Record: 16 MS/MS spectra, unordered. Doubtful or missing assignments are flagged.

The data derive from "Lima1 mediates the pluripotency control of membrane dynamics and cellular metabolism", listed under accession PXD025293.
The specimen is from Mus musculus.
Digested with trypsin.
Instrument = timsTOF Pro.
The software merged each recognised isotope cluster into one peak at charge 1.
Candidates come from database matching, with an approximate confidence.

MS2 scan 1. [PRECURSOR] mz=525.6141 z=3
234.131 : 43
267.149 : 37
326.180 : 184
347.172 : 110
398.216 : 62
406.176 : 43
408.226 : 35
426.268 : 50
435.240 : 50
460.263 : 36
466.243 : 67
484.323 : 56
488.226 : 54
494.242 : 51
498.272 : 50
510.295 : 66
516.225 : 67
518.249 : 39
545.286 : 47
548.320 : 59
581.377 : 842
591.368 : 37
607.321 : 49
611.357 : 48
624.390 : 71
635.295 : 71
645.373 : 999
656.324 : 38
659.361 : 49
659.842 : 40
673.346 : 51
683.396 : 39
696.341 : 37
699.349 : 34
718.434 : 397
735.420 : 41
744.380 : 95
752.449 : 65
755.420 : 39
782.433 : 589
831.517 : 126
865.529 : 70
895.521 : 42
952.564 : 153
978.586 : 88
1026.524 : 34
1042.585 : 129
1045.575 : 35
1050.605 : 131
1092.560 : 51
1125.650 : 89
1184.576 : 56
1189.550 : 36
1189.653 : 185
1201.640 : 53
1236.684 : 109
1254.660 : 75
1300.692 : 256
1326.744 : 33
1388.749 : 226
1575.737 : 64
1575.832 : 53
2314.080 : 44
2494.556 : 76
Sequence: WAQFFIHPLM[Oxidation]IR
Est. probability: 0.99
Not ruled out: none in contention
Elemental formula: C77H111N19O15S; Species: Mus musculus
Annotation:
mz,ion
347.172,int AQF
398.216,int FIH
408.226,int FFI
435.240,y3
484.323,y4-CH4SO
494.242,int AQFF
516.225,b4-NH3
545.286,int FFIH
548.320,y4
581.377,y5-CH4SO
645.373,y5
659.361,y10^2+
718.434,y6-CH4SO
782.433,y6
831.517,y7-CH4SO
895.521,y7
978.586,y8-CH4SO
1042.585,y8
1125.650,y9-CH4SO
1189.653,y9
1300.692,y10-NH3
1388.749,y11

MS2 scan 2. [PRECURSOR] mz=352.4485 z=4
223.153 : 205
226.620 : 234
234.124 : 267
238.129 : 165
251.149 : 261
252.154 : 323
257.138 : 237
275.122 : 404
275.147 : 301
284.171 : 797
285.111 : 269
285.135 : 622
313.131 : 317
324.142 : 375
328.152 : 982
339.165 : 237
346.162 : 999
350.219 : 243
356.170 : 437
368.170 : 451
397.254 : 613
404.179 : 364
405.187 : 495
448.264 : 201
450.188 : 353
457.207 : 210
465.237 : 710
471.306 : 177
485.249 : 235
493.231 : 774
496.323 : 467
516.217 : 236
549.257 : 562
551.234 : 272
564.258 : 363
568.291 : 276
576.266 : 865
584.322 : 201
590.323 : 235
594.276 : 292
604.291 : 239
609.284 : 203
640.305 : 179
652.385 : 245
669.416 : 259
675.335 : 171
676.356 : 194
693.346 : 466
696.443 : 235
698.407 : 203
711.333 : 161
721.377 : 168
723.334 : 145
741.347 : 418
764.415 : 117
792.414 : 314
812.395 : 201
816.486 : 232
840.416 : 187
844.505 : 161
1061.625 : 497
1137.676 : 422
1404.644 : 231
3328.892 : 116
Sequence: AFAHHFTVVLHK
Est. probability: 0.99
Not ruled out: none in contention
Elemental formula: C68H99N19O14; Species: Mus musculus
Annotation:
mz,ion
284.171,y2
356.170,b6^2+
397.254,y3
496.323,y4
564.258,b5
696.443,y6
711.333,b6

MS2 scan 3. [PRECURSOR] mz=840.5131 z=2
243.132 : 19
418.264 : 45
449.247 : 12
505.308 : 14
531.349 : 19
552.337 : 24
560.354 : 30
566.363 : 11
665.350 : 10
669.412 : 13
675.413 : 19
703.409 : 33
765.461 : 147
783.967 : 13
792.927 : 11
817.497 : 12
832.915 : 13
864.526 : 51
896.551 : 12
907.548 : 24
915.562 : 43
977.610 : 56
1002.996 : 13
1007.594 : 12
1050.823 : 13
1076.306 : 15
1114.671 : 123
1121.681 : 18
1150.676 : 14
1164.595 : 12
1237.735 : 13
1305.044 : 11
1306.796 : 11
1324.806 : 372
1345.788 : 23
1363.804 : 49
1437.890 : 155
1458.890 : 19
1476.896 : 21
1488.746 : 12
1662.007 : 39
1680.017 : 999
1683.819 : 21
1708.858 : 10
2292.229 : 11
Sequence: IEIPIHIVPHITIGK
Est. probability: 0.99
Not ruled out: none in contention
Elemental formula: C80H134N20O19; Species: Mus musculus
Annotation:
mz,ion
243.132,b2
418.264,y4
449.247,int PHIT
531.349,y5
560.354,int PIHIV
675.413,a6
703.409,b6
765.461,y7
783.967,y14^2+
864.526,y8
915.562,b8
977.610,y9
1114.671,y10
1306.796,y12-H2O
1324.806,y12
1345.788,b12-H2O
1363.804,b12
1437.890,y13
1458.890,b13-H2O
1476.896,b13
1680.017,parent

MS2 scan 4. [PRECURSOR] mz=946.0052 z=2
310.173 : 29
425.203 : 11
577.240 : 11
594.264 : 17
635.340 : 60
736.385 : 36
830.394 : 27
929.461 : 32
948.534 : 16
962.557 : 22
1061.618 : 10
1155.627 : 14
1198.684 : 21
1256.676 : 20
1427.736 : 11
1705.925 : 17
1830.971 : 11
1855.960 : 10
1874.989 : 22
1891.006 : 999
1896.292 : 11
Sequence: GQFNFVHVIITPLDYK
Est. probability: 0.99
Not ruled out: none in contention
Elemental formula: C91H135N21O23
Annotation:
mz,ion
310.173,y2
425.203,y3
577.240,b5-NH3
594.264,b5
635.340,y5
736.385,y6
830.394,b7
929.461,b8
962.557,y8
1061.618,y9
1155.627,b10
1198.684,y10
1256.676,b11
1705.925,y14
1891.006,parent

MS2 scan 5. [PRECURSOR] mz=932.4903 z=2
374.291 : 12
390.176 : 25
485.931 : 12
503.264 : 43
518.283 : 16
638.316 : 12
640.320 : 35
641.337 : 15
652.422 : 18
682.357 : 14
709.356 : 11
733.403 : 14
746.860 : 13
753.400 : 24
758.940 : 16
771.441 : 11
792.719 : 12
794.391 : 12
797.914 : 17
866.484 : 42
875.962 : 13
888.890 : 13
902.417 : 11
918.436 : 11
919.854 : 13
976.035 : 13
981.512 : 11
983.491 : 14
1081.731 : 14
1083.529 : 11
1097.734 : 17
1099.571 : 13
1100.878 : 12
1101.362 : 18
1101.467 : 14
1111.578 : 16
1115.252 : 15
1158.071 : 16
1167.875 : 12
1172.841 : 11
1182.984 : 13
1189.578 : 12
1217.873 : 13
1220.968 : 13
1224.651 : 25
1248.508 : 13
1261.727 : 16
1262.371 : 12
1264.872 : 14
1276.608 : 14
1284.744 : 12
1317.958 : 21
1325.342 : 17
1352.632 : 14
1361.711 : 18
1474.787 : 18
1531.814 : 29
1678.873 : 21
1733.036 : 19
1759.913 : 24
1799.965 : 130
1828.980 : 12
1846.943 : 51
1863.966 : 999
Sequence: NAFGLHLIDFM[Oxidation]SEILK
Est. probability: 0.99
Not ruled out: none in contention
Elemental formula: C86H134N20O24S; Species: Mus musculus
Annotation:
mz,ion
390.176,b4
503.264,b5
638.316,b11^2+
640.320,b6
753.400,b7
866.484,b8
981.512,b9
1111.578,y9
1224.651,y10
1361.711,y11
1474.787,y12
1531.814,y13
1678.873,y14
1863.966,parent

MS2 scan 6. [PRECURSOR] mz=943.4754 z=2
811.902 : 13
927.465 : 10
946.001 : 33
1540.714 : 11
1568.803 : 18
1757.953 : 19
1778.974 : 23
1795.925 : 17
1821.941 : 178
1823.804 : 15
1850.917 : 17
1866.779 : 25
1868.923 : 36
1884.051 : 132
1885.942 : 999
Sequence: GM[Oxidation]LHQDHITFAM[Oxidation]LLAR
Est. probability: 0.60
Not ruled out: none of these 0.40
Annotation:
mz,ion
811.902,b14-H2O^2+
1568.803,y13
1885.942,parent

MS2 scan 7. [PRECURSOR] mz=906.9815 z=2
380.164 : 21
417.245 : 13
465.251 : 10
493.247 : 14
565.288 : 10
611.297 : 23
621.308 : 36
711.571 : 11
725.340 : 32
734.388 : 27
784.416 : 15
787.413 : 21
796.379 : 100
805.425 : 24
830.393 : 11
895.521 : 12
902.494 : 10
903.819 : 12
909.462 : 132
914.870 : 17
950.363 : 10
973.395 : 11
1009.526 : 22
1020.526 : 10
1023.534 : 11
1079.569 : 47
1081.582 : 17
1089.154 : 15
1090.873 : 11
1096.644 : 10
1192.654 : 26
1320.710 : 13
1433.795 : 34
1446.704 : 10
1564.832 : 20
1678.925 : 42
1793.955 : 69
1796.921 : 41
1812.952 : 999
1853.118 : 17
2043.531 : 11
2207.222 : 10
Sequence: TFMIQIAVLANHQNGR
Est. probability: 0.99
Not ruled out: none in contention
Elemental formula: C79H129N25O22S; Species: Mus musculus
Annotation:
mz,ion
380.164,b3
465.251,a4
493.247,b4
611.297,y5
621.308,b5
725.340,y6
734.388,b6
787.413,b7-H2O
796.379,y7
805.425,b7
909.462,y8
1079.569,y10
1192.654,y11
1320.710,y12
1433.795,y13
1564.832,y14
1812.952,parent

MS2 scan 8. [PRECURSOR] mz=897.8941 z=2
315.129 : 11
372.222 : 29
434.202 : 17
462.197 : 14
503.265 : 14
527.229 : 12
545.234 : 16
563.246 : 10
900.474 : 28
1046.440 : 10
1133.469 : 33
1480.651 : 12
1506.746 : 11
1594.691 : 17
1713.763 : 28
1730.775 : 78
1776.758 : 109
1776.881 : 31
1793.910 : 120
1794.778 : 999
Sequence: EANFTVSSM[Oxidation]HGDMPQK
Est. probability: 0.85
Not ruled out: none of these 0.15
Elemental formula: C74H115N21O27S2
Annotation:
mz,ion
315.129,b3
372.222,y3
434.202,a4
462.197,b4
503.265,y4
545.234,b5-H2O
563.246,b5
1046.440,y9
1133.469,y10
1480.651,y13
1594.691,y14
1794.778,parent

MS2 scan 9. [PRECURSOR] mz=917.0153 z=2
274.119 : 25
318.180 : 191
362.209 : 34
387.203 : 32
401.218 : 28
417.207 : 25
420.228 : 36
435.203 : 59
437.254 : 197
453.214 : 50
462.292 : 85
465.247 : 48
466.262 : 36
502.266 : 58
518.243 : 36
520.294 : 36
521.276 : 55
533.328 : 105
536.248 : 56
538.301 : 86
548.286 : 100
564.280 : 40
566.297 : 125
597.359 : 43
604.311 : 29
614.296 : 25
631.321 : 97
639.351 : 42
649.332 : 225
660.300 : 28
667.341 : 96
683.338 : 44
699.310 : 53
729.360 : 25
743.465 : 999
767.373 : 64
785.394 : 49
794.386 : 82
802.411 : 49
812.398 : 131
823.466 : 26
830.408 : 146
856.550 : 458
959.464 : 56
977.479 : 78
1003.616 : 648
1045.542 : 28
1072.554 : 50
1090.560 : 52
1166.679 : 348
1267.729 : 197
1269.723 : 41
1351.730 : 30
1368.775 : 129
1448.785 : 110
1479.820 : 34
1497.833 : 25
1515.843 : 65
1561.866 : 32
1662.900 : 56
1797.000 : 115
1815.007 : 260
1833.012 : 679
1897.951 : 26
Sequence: LGFFTTYFLPLATTLK
Est. probability: 0.99
Not ruled out: none in contention
Elemental formula: C92H137N17O22; Species: Mus musculus
Annotation:
mz,ion
318.180,b3
437.254,a4
453.214,int GFFT
462.292,y4
465.247,b4
521.276,int YFLP
533.328,y5
538.301,a5
548.286,b5-H2O
566.297,b5
597.359,int PLATTL
639.351,a6
649.332,b6-H2O
667.341,b6
743.465,y7
802.411,a7
812.398,b7-H2O
830.408,b7
856.550,y8
959.464,b8-H2O
977.479,b8
1003.616,y9
1072.554,b9-H2O
1090.560,b9
1166.679,y10
1267.729,y11
1368.775,y12
1497.833,y13-H2O
1515.843,y13
1662.900,y14
1833.012,parent

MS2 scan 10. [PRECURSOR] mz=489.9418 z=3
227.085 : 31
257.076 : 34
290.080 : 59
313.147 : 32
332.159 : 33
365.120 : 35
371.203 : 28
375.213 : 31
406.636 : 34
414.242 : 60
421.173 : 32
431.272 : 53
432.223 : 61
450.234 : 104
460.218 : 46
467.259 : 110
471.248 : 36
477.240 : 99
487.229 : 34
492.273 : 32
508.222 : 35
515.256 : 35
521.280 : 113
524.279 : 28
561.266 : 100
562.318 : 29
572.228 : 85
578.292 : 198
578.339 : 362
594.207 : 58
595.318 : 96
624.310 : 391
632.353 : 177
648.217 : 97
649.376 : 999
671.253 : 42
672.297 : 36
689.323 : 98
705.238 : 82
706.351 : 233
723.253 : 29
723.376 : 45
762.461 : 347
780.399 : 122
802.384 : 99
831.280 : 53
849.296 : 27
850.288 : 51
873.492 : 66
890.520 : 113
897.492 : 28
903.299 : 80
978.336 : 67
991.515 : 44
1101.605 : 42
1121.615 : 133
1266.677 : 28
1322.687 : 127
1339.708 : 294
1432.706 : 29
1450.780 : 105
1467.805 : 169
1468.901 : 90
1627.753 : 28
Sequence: KGYTQQLAFRQK
Est. probability: 0.99
Not ruled out: none in contention
Elemental formula: C66H106N20O18; Species: Bos taurus
Annotation:
mz,ion
332.159,b3-NH3
375.213,int AFR
414.242,y3-NH3
431.272,y3
432.223,b4-H2O
450.234,b4
561.266,b5-NH3
578.292,b5
578.339,y4
632.353,y5-NH3
649.376,y5
689.323,b6-NH3
706.351,b6
762.461,y6
873.492,y7-NH3
890.520,y7
1101.605,y9-H2O
1322.687,y11-NH3
1339.708,y11
1467.805,parent

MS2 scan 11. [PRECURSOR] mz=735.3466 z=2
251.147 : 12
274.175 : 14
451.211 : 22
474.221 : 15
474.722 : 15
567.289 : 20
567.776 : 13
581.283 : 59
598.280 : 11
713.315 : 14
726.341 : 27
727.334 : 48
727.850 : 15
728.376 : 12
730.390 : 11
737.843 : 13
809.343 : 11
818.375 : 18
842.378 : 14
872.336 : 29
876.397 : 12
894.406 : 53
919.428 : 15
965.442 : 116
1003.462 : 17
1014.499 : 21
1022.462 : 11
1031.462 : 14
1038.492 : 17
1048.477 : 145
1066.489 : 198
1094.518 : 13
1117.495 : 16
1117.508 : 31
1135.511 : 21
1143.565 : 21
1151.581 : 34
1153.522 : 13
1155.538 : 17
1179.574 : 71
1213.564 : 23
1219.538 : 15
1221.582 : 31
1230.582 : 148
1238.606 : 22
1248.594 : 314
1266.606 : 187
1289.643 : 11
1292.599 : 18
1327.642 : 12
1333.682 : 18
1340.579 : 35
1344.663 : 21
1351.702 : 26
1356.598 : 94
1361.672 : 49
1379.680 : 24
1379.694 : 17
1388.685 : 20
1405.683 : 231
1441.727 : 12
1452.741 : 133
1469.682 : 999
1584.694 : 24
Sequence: IHNGESM[Oxidation]SYLFR
Est. probability: 0.90
Not ruled out: none in contention
Elemental formula: C64H96N18O20S; Species: Mus musculus
Annotation:
mz,ion
251.147,b2
451.211,y7-H2O^2+
726.341,parent-H2O^2+
919.428,y7
1031.462,y8-NH3
1048.477,y8
1155.538,y10-CH4SO
1219.538,y10
1292.599,y11-CH4SO
1356.598,y11
1469.682,parent

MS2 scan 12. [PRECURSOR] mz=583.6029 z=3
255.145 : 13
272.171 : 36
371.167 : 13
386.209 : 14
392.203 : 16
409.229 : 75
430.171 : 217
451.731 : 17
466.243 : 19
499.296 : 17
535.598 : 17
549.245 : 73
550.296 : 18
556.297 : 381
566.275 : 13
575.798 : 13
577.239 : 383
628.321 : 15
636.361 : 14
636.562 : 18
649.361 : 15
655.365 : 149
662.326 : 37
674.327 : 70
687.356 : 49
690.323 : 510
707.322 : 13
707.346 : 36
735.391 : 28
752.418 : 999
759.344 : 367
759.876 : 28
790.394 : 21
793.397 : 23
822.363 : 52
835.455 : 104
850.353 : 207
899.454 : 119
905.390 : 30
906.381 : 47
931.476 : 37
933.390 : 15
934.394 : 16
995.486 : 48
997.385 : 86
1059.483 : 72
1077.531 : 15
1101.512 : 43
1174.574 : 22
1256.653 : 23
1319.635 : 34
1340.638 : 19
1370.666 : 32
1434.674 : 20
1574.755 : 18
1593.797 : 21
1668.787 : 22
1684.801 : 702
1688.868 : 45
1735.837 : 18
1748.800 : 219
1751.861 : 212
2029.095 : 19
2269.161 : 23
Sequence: SILC[Carbamidomethyl]SDSDSEVFHPR
Est. probability: 0.90
Not ruled out: none in contention
Elemental formula: C73H113N21O27S
Annotation:
mz,ion
255.145,y2-NH3
272.171,y2
392.203,y3-NH3
409.229,y3
556.297,y4
655.365,y5
822.363,y14-H2O^2+
1748.800,parent

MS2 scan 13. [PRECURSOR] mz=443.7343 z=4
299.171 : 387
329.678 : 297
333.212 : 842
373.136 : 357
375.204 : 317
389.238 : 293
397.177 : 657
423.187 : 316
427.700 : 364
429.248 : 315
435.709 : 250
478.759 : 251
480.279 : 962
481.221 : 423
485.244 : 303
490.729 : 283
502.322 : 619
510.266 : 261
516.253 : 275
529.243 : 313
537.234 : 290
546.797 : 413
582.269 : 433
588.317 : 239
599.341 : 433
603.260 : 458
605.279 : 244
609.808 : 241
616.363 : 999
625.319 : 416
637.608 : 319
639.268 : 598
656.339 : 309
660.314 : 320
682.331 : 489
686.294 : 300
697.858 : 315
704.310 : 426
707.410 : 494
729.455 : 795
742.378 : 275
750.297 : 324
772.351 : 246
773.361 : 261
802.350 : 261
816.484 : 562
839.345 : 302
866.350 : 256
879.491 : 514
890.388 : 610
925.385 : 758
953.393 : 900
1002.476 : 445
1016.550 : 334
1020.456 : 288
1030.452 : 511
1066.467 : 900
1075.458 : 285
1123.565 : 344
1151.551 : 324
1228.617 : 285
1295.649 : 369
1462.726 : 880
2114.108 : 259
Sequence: LLSM[Oxidation]HTGHTANIFSVK
Est. probability: 0.90
Not ruled out: none in contention
Elemental formula: C78H126N22O23S; Species: Mus musculus
Annotation:
mz,ion
333.212,y3
480.279,y4
656.339,y12^2+
707.410,y6
879.491,y8
1016.550,y9

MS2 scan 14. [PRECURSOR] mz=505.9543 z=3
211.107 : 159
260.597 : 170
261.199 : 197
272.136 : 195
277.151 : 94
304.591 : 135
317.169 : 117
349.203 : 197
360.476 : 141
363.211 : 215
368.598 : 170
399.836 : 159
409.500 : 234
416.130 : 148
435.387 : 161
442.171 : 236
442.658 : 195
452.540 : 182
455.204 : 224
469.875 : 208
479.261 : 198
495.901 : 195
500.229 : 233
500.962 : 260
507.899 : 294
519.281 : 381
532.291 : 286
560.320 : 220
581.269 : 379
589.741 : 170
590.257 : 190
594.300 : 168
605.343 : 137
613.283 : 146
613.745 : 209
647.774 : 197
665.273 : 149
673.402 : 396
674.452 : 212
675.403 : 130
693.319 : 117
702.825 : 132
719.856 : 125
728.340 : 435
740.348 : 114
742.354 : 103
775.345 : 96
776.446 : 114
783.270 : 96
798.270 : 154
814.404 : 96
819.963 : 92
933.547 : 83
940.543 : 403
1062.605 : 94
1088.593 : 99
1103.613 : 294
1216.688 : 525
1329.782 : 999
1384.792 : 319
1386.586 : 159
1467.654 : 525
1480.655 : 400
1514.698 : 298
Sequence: WLLYHELVLTTK
Est. probability: 0.98
Not ruled out: none in contention
Elemental formula: C74H114N16O18
Annotation:
mz,ion
349.203,y3
674.452,y6
940.543,y8
1103.613,y9
1216.688,y10
1329.782,y11

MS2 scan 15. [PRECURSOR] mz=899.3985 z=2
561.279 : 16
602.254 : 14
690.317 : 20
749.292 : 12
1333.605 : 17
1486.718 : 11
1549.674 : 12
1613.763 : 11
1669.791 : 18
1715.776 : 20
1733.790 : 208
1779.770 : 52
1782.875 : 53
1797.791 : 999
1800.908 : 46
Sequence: TFTDHM[Oxidation]LM[Oxidation]VEWNNK
Est. probability: 0.90
Not ruled out: none in contention
Elemental formula: C78H116N20O25S2
Annotation:
mz,ion
561.279,y4
602.254,b5
690.317,y5
749.292,b6
1333.605,y10
1549.674,y12
1797.791,parent

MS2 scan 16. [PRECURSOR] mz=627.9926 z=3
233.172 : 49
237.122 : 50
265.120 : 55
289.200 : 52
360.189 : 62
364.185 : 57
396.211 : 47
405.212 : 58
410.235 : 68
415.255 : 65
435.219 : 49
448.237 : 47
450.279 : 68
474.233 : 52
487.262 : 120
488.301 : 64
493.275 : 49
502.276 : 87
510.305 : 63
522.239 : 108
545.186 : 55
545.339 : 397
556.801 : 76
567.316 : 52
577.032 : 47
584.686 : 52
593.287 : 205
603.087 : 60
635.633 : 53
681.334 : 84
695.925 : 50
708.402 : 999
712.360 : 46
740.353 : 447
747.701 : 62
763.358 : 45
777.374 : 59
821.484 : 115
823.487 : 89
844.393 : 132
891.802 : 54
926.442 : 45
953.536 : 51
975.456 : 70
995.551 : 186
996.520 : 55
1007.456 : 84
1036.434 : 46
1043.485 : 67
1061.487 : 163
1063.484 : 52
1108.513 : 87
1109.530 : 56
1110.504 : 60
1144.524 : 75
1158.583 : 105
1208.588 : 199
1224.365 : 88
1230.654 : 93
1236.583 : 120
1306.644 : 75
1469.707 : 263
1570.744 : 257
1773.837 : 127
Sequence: RLYC[Carbamidomethyl]FFSSLYSALVR
Est. probability: 0.90
Not ruled out: none in contention
Elemental formula: C88H132N22O22S; Species: Mus musculus
Annotation:
mz,ion
364.185,int SLY
435.219,int FSSL
522.239,b8-H2O^2+
545.339,y5
593.287,b4
708.402,y6
712.360,a5
740.353,b5
821.484,y7
995.551,y9
1061.487,b8